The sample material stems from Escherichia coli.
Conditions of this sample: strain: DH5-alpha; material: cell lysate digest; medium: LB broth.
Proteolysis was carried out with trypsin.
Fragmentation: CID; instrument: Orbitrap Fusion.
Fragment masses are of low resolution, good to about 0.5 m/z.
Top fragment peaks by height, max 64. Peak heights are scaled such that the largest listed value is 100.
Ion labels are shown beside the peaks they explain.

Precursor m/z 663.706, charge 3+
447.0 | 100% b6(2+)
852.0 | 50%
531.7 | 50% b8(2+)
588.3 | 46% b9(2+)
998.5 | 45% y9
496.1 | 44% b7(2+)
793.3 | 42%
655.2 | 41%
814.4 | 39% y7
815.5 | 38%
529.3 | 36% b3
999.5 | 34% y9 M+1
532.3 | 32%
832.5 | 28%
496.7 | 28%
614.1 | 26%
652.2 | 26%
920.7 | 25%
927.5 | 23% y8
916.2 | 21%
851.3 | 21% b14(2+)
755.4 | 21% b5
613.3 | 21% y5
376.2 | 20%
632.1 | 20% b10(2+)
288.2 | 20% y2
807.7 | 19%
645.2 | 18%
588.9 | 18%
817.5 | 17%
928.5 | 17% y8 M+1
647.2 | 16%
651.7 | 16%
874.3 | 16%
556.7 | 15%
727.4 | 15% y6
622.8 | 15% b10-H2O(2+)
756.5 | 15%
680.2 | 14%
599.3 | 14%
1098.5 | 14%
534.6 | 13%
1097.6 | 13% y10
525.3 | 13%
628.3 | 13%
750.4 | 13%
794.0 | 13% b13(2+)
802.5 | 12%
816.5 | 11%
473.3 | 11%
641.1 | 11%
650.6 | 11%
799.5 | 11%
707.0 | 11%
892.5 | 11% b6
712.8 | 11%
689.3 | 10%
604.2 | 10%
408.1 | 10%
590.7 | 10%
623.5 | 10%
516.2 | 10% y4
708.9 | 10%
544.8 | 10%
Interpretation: (+229.16)-DALPEHVAISNPLDLR (confident)
Molecular formula: C85[13C]4H146N23[15N]O27 | Calculated mass: 1988.0894 Da | Species: Escherichia coli | Order not shown by the fragments: D1-L3, P4-E5, L15-R16